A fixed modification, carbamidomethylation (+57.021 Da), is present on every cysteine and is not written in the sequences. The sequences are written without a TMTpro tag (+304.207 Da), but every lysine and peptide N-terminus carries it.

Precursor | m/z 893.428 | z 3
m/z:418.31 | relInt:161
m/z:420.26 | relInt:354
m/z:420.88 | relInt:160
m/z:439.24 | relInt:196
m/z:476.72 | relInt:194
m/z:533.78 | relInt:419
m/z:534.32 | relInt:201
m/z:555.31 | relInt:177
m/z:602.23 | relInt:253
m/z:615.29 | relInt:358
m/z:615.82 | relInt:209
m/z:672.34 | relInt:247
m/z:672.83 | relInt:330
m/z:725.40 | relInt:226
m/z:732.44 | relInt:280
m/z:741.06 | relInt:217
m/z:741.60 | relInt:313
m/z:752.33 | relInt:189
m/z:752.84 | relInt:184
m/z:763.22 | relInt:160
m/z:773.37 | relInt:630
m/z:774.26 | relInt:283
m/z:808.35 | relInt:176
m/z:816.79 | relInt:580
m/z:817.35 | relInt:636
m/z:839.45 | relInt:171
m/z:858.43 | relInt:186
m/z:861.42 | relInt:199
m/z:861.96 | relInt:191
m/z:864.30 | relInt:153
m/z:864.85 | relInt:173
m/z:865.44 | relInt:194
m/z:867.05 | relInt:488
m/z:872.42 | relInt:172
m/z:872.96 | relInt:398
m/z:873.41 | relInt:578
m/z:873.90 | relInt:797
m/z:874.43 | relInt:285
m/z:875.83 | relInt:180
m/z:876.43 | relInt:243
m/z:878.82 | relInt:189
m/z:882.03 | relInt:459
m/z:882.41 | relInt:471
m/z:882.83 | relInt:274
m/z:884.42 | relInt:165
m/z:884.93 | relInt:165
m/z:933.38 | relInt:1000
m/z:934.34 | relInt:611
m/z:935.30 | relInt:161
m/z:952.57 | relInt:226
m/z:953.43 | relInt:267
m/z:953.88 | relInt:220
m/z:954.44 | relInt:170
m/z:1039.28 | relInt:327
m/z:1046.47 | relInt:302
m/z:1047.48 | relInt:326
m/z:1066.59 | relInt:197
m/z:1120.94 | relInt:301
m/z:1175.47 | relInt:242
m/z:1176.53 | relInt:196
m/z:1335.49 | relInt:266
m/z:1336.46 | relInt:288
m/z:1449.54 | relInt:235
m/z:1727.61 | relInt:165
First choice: LHGLNINYNCEICGNYTYR
Confidence in the match: 0.99
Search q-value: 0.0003
Precursor neutral mass: 2677.262 Da
Annotated peaks: 418.31 (b1); 420.26 (b5 2+); 439.24 (y3); 476.72 (b6 2+); 533.78 (b7 2+); 555.31 (b2); 602.23 (y4); 615.29 (b8 2+); 672.83 (b9 2+); 725.40 (b4 or y11 2+); 752.33 (b10 2+); 773.37 (y6); 774.26 (y6 isotope); 817.35 (b11 2+); 839.45 (b5); 864.30 (y13 2+ or b12-H2O 2+); 873.90 (b12 2+); 933.38 (y7); 934.34 (y7 isotope); 952.57 (b6); 953.43 (b13 2+); 1039.28 (b15 2+); 1046.47 (y8); 1066.59 (b7); 1120.94 (b16 2+); 1175.47 (y9); 1176.53 (y9 isotope); 1335.49 (y10); 1449.54 (y11)

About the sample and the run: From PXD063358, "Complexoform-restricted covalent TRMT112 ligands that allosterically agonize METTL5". Species of origin: Homo sapiens. The sample: strain: Ramos; material: cells; extract: streptavidin enrichment of probe-labelled proteins (protein-directed ABPP); method: TMT multiplex, MS3, Orbitrap; multiplexed conditions: DMSO or competitors FWG-1A, FWG-1B, FWG-2A, FWG-2B (50 µM, 3 h) followed by alkyne probes FWG-3A, FWG-3B, FWG-4A, FWG-4B (10 µM, 1 h); fraction: 09. Enzyme used for proteolysis: trypsin. Note that fragmentation was by CID. Fragment tolerance: 0.5 m/z.